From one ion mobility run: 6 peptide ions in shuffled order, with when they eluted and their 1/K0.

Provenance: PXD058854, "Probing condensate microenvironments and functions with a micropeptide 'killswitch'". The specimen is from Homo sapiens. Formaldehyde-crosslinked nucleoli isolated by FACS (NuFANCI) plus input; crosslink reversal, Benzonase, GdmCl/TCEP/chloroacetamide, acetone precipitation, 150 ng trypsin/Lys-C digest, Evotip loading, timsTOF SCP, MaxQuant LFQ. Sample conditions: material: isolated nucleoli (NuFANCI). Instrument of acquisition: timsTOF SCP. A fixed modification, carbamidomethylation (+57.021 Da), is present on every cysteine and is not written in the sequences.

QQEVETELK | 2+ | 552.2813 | 16.7 min | 0.900
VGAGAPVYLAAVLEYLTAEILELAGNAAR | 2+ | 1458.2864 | 66.8 min | 1.428
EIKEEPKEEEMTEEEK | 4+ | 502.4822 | 14.4 min | 0.803
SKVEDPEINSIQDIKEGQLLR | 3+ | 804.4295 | 37.4 min | 1.018
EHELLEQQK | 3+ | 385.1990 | 13.9 min | 0.693
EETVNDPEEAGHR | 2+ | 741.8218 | 12.0 min | 0.963